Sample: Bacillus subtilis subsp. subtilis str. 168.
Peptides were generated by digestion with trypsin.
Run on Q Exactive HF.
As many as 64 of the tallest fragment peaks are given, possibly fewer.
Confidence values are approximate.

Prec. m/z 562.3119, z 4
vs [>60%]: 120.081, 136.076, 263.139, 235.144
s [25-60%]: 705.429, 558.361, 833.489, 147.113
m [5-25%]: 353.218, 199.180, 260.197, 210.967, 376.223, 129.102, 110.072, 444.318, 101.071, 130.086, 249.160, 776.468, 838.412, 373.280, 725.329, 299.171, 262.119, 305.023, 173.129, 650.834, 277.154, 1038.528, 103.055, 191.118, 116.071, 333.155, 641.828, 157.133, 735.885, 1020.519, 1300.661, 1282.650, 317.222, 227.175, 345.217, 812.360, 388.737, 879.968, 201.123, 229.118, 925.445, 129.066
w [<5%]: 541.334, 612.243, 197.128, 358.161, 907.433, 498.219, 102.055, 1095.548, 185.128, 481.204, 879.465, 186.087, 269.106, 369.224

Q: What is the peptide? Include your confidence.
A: VYIIDEVHMLSIGAFNALLK (firm, 99%)

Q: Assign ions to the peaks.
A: 101.071 (GA-CO internal); 102.055 (Imm-E); 110.072 (Imm-H); 120.081 (Imm-F); 129.066 (GA internal); 129.102 (y1-H2O); 130.086 (y1-NH3); 136.076 (Imm-Y); 147.113 (y1); 157.133 (AL-CO internal); 173.129 (LS-CO internal); 185.128 (AL internal); 186.087 (NA internal); 199.180 (II-CO internal); 201.123 (LS internal); 227.175 (II internal); 229.118 (ID internal); 235.144 (a2); 249.160 (YI-CO internal); 260.197 (y2); 262.119 (FN internal); 263.139 (b2); 269.106 (HM internal); 277.154 (YI internal); 299.171 (NAL internal); 333.155 (AFN internal); 353.218 (y6^2); 358.161 (IDE internal); 373.280 (y3); 376.223 (b3); 388.737 (y7^2); 444.318 (y4); 481.204 (DEVH internal); 541.334 (y5-NH3); 558.361 (y5); 641.828 (b11-H2O^2); 650.834 (b11^2); 705.429 (y6); 735.885 (b13^2); 776.468 (y7); 833.489 (y8); 879.465 (y16^2); 879.968 (y16^2 13C); 1282.650 (b11-H2O); 1300.661 (b11)